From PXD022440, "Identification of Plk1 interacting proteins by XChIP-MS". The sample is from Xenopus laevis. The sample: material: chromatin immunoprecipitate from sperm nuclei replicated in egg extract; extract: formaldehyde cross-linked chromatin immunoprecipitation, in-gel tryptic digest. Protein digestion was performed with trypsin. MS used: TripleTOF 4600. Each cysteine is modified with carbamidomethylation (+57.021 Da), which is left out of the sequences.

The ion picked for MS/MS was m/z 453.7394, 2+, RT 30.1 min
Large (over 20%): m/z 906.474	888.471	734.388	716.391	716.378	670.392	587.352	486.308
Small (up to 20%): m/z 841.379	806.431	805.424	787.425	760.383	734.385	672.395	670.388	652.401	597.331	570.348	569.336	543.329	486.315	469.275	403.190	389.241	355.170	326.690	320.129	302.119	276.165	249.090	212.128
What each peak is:
276.165 y2 +TR
486.308 y4 +PL
587.352 y5 +T
734.385 y6 +M(+15.99)
805.424 y7 +A
320.129 b3 +TAM(+15.99)
469.275 y4-NH3
569.336 y5-H2O
670.388 y6-CH4SO
716.378 y6-H2O
787.425 y7-H2O
302.119 b3-H2O
906.474 parent
249.090 int M(+15.99)T
806.431 y7 M+1
Shortlist:
1. TAM(+15.99)TPLTR | confident
Modified residues: oxidation on M3; Elemental formula: C37H67N11O13S; Theoretical neutral mass: 905.4641 Da; Mass error: +0.2 ppm; Precursor neutral mass: 905.464 Da